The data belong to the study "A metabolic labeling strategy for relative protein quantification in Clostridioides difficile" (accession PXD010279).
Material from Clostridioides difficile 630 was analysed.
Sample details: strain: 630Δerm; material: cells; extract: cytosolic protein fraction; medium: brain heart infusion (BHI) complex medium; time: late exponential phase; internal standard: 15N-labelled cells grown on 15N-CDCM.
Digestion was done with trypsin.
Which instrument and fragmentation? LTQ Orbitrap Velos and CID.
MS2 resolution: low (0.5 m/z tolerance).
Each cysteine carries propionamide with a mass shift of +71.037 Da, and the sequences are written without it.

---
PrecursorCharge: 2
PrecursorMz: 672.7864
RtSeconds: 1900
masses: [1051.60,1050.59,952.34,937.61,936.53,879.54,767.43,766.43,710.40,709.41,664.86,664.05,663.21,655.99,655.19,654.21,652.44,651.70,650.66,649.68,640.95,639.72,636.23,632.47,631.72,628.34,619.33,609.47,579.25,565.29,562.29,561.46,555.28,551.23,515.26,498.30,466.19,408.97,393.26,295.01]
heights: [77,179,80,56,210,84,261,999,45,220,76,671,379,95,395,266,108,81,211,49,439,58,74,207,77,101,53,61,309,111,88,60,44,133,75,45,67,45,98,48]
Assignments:
393.26,y3 +FAR
565.29,y5 +GD
652.44,y6 +S
709.41,y7 +G
766.43,y8 +G
879.54,y9 +I
936.53,y10 +G
1050.59,y11 +N
295.01,b2 +M[Oxidation]M[Oxidation]
466.19,b4 +NG
579.25,b5 +I
636.23,b6 +G
952.34,b10
562.29,b5-NH3
619.33,b6-NH3
551.23,a5
664.05,p-H2O(2+)
710.40,y7 isotope
767.43,y8 isotope
937.61,y10 isotope
1051.60,y11 isotope
Candidates:
* M[Oxidation]M[Oxidation]NGIGGSGDFAR (prob. 0.99)
Theoretical neutral mass: 1343.5598 Da
Error: -1.2 ppm
Bond coverage: 8 of 12
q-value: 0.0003
Protein match: Succinyl-CoA:coenzyme A transferase (cat1, Q185L6)
Position in protein: 385-397
Protein's organism: Clostridioides difficile
Observed mass: 1343.558 Da
Order not shown by the fragments: G9-D10, F11-R13